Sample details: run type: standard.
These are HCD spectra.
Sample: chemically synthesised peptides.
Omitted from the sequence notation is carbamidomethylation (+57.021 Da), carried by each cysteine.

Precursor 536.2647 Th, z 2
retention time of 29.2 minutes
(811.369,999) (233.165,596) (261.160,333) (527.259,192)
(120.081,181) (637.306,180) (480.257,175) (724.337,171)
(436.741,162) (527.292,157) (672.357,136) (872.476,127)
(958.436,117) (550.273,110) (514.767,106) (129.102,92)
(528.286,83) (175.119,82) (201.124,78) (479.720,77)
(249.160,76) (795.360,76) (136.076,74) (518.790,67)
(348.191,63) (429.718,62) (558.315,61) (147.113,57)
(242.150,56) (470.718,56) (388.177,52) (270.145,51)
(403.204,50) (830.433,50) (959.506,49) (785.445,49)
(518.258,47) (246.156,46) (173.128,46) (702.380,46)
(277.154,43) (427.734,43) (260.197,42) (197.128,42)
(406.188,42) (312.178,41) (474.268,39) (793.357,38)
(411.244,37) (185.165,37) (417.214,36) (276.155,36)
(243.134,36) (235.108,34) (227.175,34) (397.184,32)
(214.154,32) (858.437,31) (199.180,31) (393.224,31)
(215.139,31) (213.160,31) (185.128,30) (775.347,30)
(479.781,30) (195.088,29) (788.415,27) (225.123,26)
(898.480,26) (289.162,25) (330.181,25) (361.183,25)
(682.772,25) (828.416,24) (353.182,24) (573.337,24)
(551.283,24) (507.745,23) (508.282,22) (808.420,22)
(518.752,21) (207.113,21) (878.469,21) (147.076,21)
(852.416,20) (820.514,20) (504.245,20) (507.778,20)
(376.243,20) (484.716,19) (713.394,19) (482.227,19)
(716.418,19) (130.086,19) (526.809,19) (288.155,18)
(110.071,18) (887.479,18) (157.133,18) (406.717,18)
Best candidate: LFSSSFNGGR
Match confidence: firm, 99%
Modifications: none
Monoisotopic mass: 1070.5145 Da
Matched intensity: 50%
Backbone bonds with an ion: 8 of 9
Measured neutral mass: 1070.515 Da
Stretches of unproven order: none
Peak assignments: 175.119 y1; 289.162 y3; 403.204 y4; 550.273 y5; 637.306 y6; 724.337 y7; 811.369 y8; 406.188 y8^2; 958.436 y9; 479.720 y9^2; 261.160 b2; 348.191 b3; 793.357 y8-H2O; 397.184 y8-H2O^2; 470.718 y9-H2O^2; 330.181 b3-H2O; 417.214 b4-H2O; 504.245 b5-H2O; 233.165 a2; 527.259 precursor-H2O^2; 207.113 internal FS-CO; 235.108 internal FS; 120.081 imm(F)